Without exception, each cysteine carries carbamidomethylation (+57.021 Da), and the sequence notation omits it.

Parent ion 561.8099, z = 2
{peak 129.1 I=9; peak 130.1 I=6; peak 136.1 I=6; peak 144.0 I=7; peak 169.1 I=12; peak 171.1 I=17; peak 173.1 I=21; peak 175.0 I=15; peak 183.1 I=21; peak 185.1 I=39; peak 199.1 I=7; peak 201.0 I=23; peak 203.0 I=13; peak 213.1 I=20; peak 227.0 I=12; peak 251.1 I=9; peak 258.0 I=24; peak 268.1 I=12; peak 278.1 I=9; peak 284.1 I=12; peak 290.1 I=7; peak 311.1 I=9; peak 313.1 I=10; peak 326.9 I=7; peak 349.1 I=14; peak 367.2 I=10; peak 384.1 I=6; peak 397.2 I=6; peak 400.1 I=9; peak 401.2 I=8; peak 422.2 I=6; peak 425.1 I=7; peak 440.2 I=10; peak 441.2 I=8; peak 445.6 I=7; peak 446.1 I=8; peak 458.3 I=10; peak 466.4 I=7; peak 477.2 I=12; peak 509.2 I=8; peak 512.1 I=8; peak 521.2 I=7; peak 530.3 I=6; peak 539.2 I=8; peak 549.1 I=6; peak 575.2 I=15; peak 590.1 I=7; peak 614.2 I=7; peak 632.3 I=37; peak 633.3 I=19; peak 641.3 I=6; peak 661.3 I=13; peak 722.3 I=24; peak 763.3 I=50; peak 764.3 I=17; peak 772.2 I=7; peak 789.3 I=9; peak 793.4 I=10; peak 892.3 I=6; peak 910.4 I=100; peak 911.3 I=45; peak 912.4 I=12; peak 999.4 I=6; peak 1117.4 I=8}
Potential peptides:
1) VIFMGTWIR: high
Monoisotopic mass: 1121.6056 Da; Share of listed intensity explained: 42%; Backbone bonds with an ion: 5 of 8; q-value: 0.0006; Source protein: Glycosyl transferase, family 2 (Tery_3040, Q10ZY3); Taxon: Trichodesmium erythraeum; Precursor neutral mass: 1121.605 Da; Order not fixed by the main ion series: V1-I2, T6-I8
Fragment annotation: 175.0 = y1+, 575.2 = y4+, 632.3 = y5+, 763.3 = y6+, 910.4 = y7+, 213.1 = b2+, 614.2 = y5-H2O+, 892.3 = y7-H2O+, 530.3 = b5-H2O+, 185.1 = a2+, 633.3 = y5+ 13C, 764.3 = y6+ 13C, 911.3 = y7+ 13C

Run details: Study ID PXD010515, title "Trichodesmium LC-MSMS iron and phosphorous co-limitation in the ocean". Sample source (organism): Trichodesmium erythraeum IMS101. Experimental condition: strain: IMS101. Enzyme: trypsin. Data acquired on Orbitrap Fusion. Fragments were measured at unit resolution, so match them within 0.5 m/z.